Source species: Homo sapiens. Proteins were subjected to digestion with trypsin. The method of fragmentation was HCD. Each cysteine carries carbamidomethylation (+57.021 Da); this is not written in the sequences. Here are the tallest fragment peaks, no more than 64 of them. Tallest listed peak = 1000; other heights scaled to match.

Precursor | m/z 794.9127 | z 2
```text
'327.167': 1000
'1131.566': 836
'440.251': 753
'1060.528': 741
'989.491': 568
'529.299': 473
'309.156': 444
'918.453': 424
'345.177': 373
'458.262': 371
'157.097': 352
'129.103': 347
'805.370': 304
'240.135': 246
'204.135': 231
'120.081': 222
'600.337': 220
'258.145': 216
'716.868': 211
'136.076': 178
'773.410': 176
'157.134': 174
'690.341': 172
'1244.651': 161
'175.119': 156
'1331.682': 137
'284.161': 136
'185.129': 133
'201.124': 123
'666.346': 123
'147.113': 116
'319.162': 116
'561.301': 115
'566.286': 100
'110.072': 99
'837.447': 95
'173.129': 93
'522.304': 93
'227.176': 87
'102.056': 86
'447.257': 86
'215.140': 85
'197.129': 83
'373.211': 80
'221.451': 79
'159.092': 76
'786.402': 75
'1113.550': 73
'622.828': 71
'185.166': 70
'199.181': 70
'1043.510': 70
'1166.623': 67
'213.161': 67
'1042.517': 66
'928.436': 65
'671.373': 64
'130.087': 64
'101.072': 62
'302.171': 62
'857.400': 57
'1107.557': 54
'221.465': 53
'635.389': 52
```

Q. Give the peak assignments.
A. {"y1": 147.11, "y2": 204.14, "y3": 319.16, "y4": 447.26, "y5": 561.30, "y6": 690.34, "y7": 805.37, "y8": 918.45, "y9": 989.49, "y10": 1060.53, "y11": 1131.57, "y11(2+)": 566.29, "y12": 1244.65, "y12(2+)": 622.83, "y13": 1331.68, "y13(2+)": 666.35, "y14(2+)": 716.87, "b1": 157.10, "b2": 258.15, "b3": 345.18, "b4": 458.26, "b5": 529.30, "b6": 600.34, "b7": 671.37, "y1-NH3": 130.09, "y10-H2O": 1042.52, "y10-NH3": 1043.51, "y11-H2O": 1113.55, "b2-H2O": 240.14, "b3-H2O": 327.17, "b4-H2O": 440.25, "a1": 129.10, "prec-NH3(2+)": 786.40, "internal LA-CO": 157.13, "internal SL-CO": 173.13, "internal LA": 185.13, "internal SL": 201.12, "internal TSL-H2O": 284.16, "internal TSL": 302.17, "internal TSLA": 373.21, "imm. E": 102.06}

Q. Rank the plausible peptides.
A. {"[+43.0058]-LTSLAAALDENKDGK": 0.99}

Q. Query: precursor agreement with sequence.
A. The deviation from the calculated m/z of 794.9125 is +0.3 ppm.